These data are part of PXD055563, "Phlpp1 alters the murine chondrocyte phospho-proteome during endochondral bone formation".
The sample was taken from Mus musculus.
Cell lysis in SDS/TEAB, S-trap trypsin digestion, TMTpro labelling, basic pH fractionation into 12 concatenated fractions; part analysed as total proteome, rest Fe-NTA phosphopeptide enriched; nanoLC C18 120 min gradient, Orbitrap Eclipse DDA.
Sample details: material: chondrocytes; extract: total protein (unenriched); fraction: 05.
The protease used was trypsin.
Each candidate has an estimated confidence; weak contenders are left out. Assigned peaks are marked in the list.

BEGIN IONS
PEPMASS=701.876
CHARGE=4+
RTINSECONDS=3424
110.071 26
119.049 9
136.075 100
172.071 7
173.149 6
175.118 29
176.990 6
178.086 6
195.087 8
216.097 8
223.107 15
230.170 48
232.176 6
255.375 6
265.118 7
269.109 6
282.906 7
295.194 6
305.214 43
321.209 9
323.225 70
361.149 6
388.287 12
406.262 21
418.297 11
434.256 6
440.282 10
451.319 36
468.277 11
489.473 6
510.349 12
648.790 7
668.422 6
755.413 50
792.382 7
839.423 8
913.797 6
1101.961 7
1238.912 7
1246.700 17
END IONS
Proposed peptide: none found
Observed mass: 2803.475 Da